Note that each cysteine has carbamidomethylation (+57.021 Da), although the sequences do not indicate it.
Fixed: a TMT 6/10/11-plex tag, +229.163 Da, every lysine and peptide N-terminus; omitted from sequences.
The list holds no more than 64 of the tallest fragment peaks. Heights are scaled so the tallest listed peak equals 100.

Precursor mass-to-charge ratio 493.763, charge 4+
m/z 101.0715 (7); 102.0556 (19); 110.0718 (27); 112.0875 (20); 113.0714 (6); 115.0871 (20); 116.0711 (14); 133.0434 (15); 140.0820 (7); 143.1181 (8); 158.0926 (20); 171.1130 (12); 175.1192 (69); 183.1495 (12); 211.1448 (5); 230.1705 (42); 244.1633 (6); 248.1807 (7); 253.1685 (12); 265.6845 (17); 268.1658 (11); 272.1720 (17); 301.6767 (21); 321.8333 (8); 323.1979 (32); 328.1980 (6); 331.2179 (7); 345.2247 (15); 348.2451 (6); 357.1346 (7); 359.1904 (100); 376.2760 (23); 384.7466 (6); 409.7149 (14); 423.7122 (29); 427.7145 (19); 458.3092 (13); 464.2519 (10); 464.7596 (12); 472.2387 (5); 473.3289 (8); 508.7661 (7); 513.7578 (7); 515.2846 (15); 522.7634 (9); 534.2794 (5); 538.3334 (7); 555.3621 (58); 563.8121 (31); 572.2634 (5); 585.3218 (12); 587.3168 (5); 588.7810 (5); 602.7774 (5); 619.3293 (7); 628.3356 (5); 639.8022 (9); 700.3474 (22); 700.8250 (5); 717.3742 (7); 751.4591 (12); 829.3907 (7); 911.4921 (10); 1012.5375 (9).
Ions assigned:
175.1192 y1 +R
345.2247 y3 +GI
458.3092 y4 +L
555.3621 y5 +P
384.7466 y7++ +GR
464.7596 y8++ +C
515.2846 y9++ +T
563.8121 y10++ +P
628.3356 y11++ +E
331.2179 b1 +T
244.1633 b2++ +R
301.6767 b3++ +D
717.3742 b4 +D
359.1904 b4++
423.7122 b5++ +E
472.2387 b6++ +P
522.7634 b7++ +T
602.7774 b8++ +C
158.0926 y1-NH3
328.1980 y3-NH3
538.3334 y5-NH3
751.4591 y7-NH3
911.4921 y8-NH3
1012.5375 y9-NH3
619.3293 y11-H2O++
585.3218 b3-NH3
700.3474 b4-NH3
829.3907 b5-NH3
513.7578 b7-H2O++
700.8250 b10-NH3++
143.1181 internal LG-CO
171.1130 internal LG
183.1495 internal PL-CO
211.1448 internal PL
268.1658 internal PLG
572.2634 internal PTCGR
102.0556 imm(E)
112.0875 imm(R-NH3)
133.0434 imm(C(cam))
230.1705 tag ion
Possible peptides:
#1 TRDDEPTCGRPLGIR, probability 0.99
Mods: only the fixed ones
Explained intensity: 70%
Stretches of unproven order: G9-R10, G13-I14

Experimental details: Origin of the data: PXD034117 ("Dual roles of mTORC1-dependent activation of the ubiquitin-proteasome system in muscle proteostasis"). The material is from Mus musculus. Conditions of this sample: material: skeletal muscle. Peptides were produced with trypsin as the protease. The instrument used was Q Exactive HF.